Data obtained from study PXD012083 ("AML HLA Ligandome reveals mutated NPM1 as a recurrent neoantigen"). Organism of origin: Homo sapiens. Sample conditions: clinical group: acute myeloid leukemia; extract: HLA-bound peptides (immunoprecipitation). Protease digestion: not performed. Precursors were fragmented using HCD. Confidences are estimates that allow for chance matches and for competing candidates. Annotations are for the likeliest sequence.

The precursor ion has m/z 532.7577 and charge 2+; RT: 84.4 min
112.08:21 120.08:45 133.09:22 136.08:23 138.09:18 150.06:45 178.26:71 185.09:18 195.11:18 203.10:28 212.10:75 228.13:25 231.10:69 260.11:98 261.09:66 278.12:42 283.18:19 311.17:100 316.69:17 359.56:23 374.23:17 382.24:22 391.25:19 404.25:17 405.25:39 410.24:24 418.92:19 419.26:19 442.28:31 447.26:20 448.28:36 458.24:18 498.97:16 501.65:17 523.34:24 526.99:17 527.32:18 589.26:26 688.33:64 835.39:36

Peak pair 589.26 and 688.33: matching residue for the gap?
Peak-to-peak difference 99.07; matches valine (V), residue mass 99.07.

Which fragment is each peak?
* 311.17 = internal-PNV
* 260.11 = y2-H2O
* 231.10 = b2
* 261.09 = y2-NH3
* 688.33 = b6
* 120.08 = immonium F
* 150.06 = y1
* 278.12 = y2
* 203.10 = a2
* 589.26 = b5
* 410.24 = internal-PNVV
* 458.24 = y4-H2O

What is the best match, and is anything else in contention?
TEFPNVVQM, probability 99%

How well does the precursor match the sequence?
The expected m/z is 532.7577, making the error 0.0 ppm.

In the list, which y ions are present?
y1 and y2.